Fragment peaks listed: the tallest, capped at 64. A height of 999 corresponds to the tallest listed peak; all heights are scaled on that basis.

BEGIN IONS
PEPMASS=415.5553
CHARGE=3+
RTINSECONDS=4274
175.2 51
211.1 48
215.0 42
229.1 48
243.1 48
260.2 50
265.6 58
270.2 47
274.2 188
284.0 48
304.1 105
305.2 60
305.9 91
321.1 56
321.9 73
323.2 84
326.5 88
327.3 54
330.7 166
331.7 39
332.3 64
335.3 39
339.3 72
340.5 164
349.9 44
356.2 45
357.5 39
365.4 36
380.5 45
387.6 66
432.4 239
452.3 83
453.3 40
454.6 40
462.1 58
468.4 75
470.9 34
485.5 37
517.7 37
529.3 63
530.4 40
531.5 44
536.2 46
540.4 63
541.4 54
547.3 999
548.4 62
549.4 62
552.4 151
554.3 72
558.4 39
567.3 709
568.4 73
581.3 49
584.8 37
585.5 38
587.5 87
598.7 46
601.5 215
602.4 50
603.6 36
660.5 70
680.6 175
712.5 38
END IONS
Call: EKLDVLDQER
Estimated confidence: confident, 99%
Mods: none; Molecular formula: C52H89N15O20; Calculated mass: 1243.6408 Da; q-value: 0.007; Source protein: Spectrin alpha chain, non-erythrocytic 1 (SPTAN1, A0A3Q1N827); Taxon: Bos taurus
Assignments: y1 = 175.2; y2 = 304.1; y3 = 432.4; y4 = 547.3; y4^2 = 274.2; y5 = 660.5; y5^2 = 330.7; b5 = 585.5; b5-H2O = 567.3; y4 isotope = 548.4; b5-H2O isotope = 568.4

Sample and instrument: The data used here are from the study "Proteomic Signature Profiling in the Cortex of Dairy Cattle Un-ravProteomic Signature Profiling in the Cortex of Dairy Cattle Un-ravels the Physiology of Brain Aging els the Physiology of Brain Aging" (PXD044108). organism=Bos taurus. The sample: material: brain cortex; health: healthy; treatment: adult (7-12 years). Digestion was done with trypsin. Spectra from LTQ Orbitrap, fragmentation method CID. Fragment masses are of low resolution, good to about 0.5 m/z.